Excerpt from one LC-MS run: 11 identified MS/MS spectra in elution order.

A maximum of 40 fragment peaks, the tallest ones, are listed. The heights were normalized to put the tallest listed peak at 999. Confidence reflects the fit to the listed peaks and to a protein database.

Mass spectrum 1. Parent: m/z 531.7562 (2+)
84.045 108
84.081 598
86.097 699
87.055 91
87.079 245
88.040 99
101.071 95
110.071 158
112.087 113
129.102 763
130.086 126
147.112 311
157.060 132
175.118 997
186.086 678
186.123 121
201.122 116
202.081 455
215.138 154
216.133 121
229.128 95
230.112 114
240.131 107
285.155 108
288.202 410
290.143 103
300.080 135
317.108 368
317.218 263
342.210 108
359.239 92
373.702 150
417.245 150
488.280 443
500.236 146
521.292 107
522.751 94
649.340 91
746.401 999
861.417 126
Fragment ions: 147.112: y1 +K, 521.292: y5, 649.340: y6 +Q, 746.401: y7 +P, 373.702: y7++, 861.417: y8 +D, 202.081: b2 +SN, 317.108: b3 +D, 129.102: y1-H2O, 130.086: y1-NH3, 216.133: y2-H2O, 300.080: b3-NH3, 522.751: parent-H2O++, 84.045: Q-NH3 immonium, 84.081: K-NH3 immonium, 86.097: L/I immonium, 87.055: N immonium, 88.040: D immonium, 101.071: Q immonium
Likeliest peptide: SNDPQSSLSK
Conf.: secure, 99%
Mods: none
Theoretical neutral mass: 1061.4989 Da
Cleavages seen: 5 of 9
Taxon: Saccharomyces cerevisiae

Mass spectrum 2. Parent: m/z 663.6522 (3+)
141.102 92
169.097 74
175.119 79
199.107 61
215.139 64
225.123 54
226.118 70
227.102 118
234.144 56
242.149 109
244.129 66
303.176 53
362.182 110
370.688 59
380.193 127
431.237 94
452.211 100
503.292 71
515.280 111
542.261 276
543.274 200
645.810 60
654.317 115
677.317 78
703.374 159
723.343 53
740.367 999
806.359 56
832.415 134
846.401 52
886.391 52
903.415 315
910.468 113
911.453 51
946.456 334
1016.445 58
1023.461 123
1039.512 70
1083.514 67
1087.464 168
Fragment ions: 234.144: y2 +SK, 225.123: y4++ +NT, 677.317: y6 +NN, 806.359: y7 +E, 903.415: y8 +P, 452.211: y8++, 846.401: y15++, 169.097: b2 +AP, 886.391: y8-NH3, 141.102: a2
Likeliest peptide: APESTLKETEPENNNTSK
Conf.: probable, 90%
Mods: none
Theoretical neutral mass: 1987.9334 Da
Cleavages seen: 7 of 17
Taxon: Saccharomyces cerevisiae
Likely also present: EIHNEAESQLR, charge 2, m/z 663.32; its peaks: 175.119: y1, 380.193: b3, 503.292: y4, 703.374: y6, 832.415: y7, 946.456: y8, 1083.514: y9

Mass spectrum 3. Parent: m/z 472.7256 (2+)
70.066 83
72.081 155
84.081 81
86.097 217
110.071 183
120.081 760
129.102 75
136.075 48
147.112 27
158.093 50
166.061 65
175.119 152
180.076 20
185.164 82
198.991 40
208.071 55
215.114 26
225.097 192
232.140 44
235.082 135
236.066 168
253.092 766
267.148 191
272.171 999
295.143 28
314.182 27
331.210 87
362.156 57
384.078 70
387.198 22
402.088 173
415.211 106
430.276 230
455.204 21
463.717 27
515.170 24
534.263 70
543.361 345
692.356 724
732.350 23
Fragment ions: 175.119: y1 +R, 232.140: y2 +G, 331.210: y3 +V, 430.276: y4 +V, 543.361: y5 +I, 692.356: y6 +C(mmts), 415.211: y7++ +H, 253.092: b2 +DH, 402.088: b3 +C(mmts), 515.170: b4 +I, 158.093: y1-NH3, 215.114: y2-NH3, 314.182: y3-NH3, 235.082: b2-H2O, 384.078: b3-H2O, 225.097: a2, 463.717: parent-H2O++, 362.156: internal-C(mmts)IV, 72.081: V immonium, 86.097: L/I immonium, 110.071: H immonium
Likeliest peptide: DHC(mmts)IVVGR
Conf.: secure, 99%
Mods: methylthio (MMTS) blocking on C3
Theoretical neutral mass: 943.4368 Da
Cleavages seen: 7 of 7
Taxon: Saccharomyces cerevisiae

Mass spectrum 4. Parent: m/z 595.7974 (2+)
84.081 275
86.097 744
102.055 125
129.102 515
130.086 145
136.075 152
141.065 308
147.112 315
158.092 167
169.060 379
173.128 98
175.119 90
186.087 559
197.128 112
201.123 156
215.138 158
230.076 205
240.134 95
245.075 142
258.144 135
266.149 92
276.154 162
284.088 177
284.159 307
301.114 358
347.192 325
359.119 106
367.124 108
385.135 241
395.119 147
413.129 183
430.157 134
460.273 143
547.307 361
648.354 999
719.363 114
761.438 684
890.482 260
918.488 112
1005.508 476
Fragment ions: 147.112: y1 +K, 276.154: y2 +E, 347.192: y3 +A, 460.273: y4 +L, 547.307: y5 +S, 648.354: y6 +T, 761.438: y7 +L, 890.482: y8 +E, 1005.508: y9 +D, 186.087: b2 +AN, 301.114: b3 +D, 430.157: b4 +E, 129.102: y1-H2O, 130.086: y1-NH3, 258.144: y2-H2O, 169.060: b2-NH3, 284.088: b3-NH3, 413.129: b4-NH3, 158.092: a2, 173.128: internal-SL-CO, 197.128: internal-LT-H2O, 201.123: internal-SL, 215.138: internal-LT, 230.076: internal-ND, 245.075: internal-DE, 359.119: internal-NDE, 84.081: K-NH3 immonium, 86.097: L/I immonium, 102.055: E immonium
Likeliest peptide: ANDELTSLAEK
Conf.: secure, 99%
Mods: none
Theoretical neutral mass: 1189.5826 Da
Cleavages seen: 9 of 10
Taxon: Saccharomyces cerevisiae

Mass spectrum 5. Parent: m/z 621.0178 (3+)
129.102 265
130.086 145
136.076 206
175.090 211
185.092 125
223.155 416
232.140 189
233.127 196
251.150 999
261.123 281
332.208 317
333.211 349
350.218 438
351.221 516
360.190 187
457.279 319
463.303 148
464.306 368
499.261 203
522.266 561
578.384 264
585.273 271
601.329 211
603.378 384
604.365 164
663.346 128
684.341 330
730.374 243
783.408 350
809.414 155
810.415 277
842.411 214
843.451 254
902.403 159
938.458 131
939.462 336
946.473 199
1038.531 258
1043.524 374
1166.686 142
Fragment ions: 457.279: y5, 601.329: y7 +GS, 730.374: y8 +E, 843.451: y9 +L, 1166.686: y12 +PIL, 129.102: y1-H2O, 130.086: y1-NH3, 175.090: a2
Likeliest peptide: AMQVHKPILLEGSPGVGK
Conf.: probable, 90%
Mods: none
Theoretical neutral mass: 1860.0291 Da
Cleavages seen: 5 of 17
Taxon: Saccharomyces cerevisiae

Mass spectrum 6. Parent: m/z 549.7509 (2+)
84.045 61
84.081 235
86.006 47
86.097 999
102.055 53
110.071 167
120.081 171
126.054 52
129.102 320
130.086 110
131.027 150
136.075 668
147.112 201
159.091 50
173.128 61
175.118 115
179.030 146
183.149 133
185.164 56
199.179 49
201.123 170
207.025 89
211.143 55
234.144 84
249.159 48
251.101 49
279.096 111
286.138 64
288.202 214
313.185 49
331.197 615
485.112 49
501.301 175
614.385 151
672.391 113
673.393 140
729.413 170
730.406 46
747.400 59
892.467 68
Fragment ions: 147.112: y1 +K, 234.144: y2 +S, 331.197: y3 +P, 501.301: y5 +GL, 614.385: y6 +I, 729.413: y7 +D, 892.467: y8 +Y, 207.025: b2 +GC(mmts), 485.112: b4 +YD, 129.102: y1-H2O, 130.086: y1-NH3, 313.185: y3-H2O, 179.030: a2, 183.149: internal-LP-CO, 211.143: internal-LP, 251.101: internal-YD-CO, 279.096: internal-YD, 286.138: internal-DIG, 84.081: K-NH3 immonium, 86.097: L/I immonium, 136.075: Y immonium
Likeliest peptide: GC(mmts)YDIGLPSK
Conf.: secure, 99%
Mods: methylthio (MMTS) blocking on C2
Theoretical neutral mass: 1097.4886 Da
Cleavages seen: 7 of 9
Taxon: Saccharomyces cerevisiae

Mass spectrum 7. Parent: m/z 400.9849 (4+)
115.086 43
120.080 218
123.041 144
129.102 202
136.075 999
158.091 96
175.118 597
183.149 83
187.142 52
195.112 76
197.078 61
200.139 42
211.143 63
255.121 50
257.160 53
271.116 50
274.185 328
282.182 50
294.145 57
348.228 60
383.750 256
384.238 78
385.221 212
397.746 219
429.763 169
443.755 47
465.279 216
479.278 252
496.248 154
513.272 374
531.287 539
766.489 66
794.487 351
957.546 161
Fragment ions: 175.118: y1 +R, 274.185: y2 +V, 531.287: y4 +EQ, 257.160: b4++, 794.487: b7 +PLA, 397.746: b7++, 957.546: b8 +Y, 479.278: b8++, 158.091: y1-NH3, 385.221: y3-NH3, 513.272: y4-H2O, 766.489: a7, 183.149: internal-PL-CO, 211.143: internal-PL, 282.182: internal-PLA, 136.075: Y immonium
Likeliest peptide: KLRDPLAYLEQVR
Conf.: secure, 99%
Mods: none
Theoretical neutral mass: 1599.9097 Da
Cleavages seen: 6 of 12
Taxon: Saccharomyces cerevisiae

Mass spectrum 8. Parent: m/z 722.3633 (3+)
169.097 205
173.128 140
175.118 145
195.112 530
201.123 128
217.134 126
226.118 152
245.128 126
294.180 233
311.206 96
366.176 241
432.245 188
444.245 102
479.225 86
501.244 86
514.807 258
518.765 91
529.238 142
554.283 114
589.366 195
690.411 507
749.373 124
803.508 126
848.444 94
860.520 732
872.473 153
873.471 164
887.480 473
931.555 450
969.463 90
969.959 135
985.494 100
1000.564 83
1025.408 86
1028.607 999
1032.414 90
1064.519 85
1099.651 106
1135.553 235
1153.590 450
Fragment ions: 175.118: y1 +R, 749.373: y6, 848.444: y7 +V, 985.494: y8 +H, 1153.590: y10 +PA, 969.463: y17++, 969.959: y17++ isotope
Likeliest peptide: KVAC(mmts)IGAWHPAHVMWSVAR
Conf.: probable, 90%
Mods: methylthio (MMTS) blocking on C4
Theoretical neutral mass: 2164.0645 Da
Cleavages seen: 6 of 18
Taxon: Saccharomyces cerevisiae
Likely also present: IDHYKPFYAPAGLTTTLVR, charge 3, m/z 721.73; its peaks: 366.176: b3, 529.238: b4, 589.366: y5, 690.411: y6, 860.520: y8, 931.555: y9, 1028.607: y10, 1064.519: b8, 1099.651: y11, 1135.553: b9

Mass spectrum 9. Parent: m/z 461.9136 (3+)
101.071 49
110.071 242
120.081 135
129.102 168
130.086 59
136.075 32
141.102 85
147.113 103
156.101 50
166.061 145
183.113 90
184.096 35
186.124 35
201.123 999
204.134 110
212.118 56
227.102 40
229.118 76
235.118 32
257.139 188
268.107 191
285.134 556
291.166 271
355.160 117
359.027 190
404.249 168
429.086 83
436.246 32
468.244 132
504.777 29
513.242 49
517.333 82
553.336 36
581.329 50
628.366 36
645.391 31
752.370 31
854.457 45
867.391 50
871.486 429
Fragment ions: 147.113: y1 +K, 204.134: y2 +G, 291.166: y3 +S, 404.249: y4 +I, 517.333: y5 +L, 645.391: y6 +Q, 871.486: y8 +PE, 436.246: y8++, 504.777: y9++ +H, 229.118: b2 +DL, 513.242: b4 +FH, 867.391: b7 +PEQ, 129.102: y1-H2O, 130.086: y1-NH3, 186.124: y2-H2O, 628.366: y6-NH3, 854.457: y8-NH3, 201.123: a2, 227.102: internal-PE, 235.118: internal-HP, 257.139: internal-FH-CO, 285.134: internal-FH, 355.160: internal-PEQ, 468.244: internal-PEQL, 581.329: internal-PEQLI, 101.071: Q immonium, 110.071: H immonium, 120.081: F immonium
Likeliest peptide: DLFHPEQLISGK
Conf.: secure, 99%
Mods: none
Theoretical neutral mass: 1382.7194 Da
Cleavages seen: 9 of 11
Taxon: Saccharomyces cerevisiae

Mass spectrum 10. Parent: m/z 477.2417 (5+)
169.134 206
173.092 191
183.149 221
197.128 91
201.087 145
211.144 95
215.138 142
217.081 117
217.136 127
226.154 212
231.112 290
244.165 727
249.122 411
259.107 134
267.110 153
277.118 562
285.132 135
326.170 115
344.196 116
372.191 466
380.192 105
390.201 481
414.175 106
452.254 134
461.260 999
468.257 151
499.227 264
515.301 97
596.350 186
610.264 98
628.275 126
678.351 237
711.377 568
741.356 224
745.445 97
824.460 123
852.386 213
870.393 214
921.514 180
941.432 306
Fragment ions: 244.165: y2 +PK, 468.257: y4 +SH, 596.350: y5 +K, 711.377: y6 +D, 824.460: y7 +L, 921.514: y8 +P, 461.260: y8++, 277.118: b2 +EF, 390.201: b3 +L, 226.154: y2-H2O, 452.254: y8-H2O++, 259.107: b2-H2O, 372.191: b3-H2O, 249.122: a2, 173.092: internal-AE-CO, 183.149: internal-PL-CO, 201.087: internal-AE, 211.144: internal-PL, 267.110: internal-EH, 285.132: internal-HF, 326.170: internal-DPL, 380.192: internal-IEH, 414.175: internal-EHF, 499.227: internal-HFVD, 678.351: internal-PLDKSH
Likeliest peptide: EFLMAEIEHFVDPLDKSHPK
Conf.: probable, 90%
Mods: none
Theoretical neutral mass: 2381.1726 Da
Cleavages seen: 8 of 19
Taxon: Saccharomyces cerevisiae

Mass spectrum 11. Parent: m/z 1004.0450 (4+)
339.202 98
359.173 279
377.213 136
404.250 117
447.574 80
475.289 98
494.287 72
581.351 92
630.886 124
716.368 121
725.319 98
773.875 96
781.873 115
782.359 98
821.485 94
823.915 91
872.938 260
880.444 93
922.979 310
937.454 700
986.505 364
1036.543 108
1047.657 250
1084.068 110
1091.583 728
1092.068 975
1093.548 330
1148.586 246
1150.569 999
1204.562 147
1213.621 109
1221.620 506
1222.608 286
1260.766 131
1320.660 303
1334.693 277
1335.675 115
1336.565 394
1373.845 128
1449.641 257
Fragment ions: 377.213: y3 +TTR, 716.368: y13++, 773.875: y14++ +D, 872.938: y16++ +VV, 986.505: y18++ +QV, 1091.583: y20++ +PI, 1148.586: y21++ +N, 1320.660: y24++ +TDQ, 821.485: b7, 1047.657: b9 +II, 581.351: b10++ +N, 1260.766: b11 +V, 630.886: b11++, 1373.845: b12 +L, 339.202: internal-PIQ
Likeliest peptide: IIKHTLDIINVLTDQNPIQVVVDAITNTGPREDTTR
Conf.: probable, 90%
Mods: none
Theoretical neutral mass: 4012.1593 Da
Cleavages seen: 12 of 35
Taxon: Saccharomyces cerevisiae

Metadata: Sampled organism(s): Saccharomyces cerevisiae. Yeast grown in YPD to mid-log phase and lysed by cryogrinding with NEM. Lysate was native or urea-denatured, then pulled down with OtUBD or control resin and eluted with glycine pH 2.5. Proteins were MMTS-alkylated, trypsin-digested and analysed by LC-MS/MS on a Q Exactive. The sample: material: whole cell lysate, affinity pulldown eluate; medium: YPD; time: mid-exponential phase. The peptides result from digestion with trypsin. Tandem mass spectra were obtained on Q Exactive.